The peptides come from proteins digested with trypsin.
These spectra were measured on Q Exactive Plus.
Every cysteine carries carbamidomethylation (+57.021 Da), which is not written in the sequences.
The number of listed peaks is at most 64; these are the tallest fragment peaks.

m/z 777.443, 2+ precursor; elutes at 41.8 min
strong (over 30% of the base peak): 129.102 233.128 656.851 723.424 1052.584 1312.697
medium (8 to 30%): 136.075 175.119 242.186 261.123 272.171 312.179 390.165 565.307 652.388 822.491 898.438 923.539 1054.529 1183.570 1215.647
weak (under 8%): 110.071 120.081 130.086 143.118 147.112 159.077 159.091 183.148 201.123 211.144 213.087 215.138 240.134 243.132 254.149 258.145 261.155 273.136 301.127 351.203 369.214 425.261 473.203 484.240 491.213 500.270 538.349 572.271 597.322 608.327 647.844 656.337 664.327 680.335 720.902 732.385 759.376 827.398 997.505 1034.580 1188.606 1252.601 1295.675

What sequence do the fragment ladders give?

Precursor m/z 777.443, charge 2+, neutral mass 1552.871 Da.

Here is the y series, read from the C-terminus and starting from water plus a proton (19.018):
y1 175.119: +156.101 = R
y2 312.179: +137.060 = H
y3 425.261: +113.082 = L/I
y4 538.349: +113.088 = L/I
y5 652.388: +114.039 = N
y6 723.424: +71.036 = A
y7 822.491: +99.067 = V
y8 923.539: +101.048 = T
y9 1052.584: +129.045 = E
y10 1215.647: +163.063 = Y
y11 1312.697: +97.050 = P
Delta (MH+ - last y): 241.18 = perhaps K + L/I (order unknown)

b series, N-terminal residue first, counted from a proton (1.007):
b2 242.186: +241.179 = perhaps K + L/I (order unknown)
b ion 732.385: +490.199 = residues not identified by this step

The steps fix [241.179 Da]PYETVANLLHR, where a mass stands for residues that they leave open. Any L could be I.

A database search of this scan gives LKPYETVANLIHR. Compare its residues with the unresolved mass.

- LK: calculated 241.179, observed 241.179
Calculated mass 1552.873 Da; observed 1552.871 Da.

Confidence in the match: 99%
Peak identities:
1312.697,y11
656.851,y11++
233.128,int(PY-CO)
723.424,y6
1052.584,y9
923.539,y8
175.119,y1
261.123,int(PY)
1215.647,y10
390.165,int(PYE)
822.491,y7
136.075,imm. Y
652.388,y5
312.179,y2
242.186,b2
491.213,int(PYET)
720.902,y12++
647.844,y11-H2O++
425.261,y3
608.327,y10++
110.071,imm. H
732.385,b6
538.349,y4
1034.580,y9-H2O
201.123,int(TV)
1295.675,y11-NH3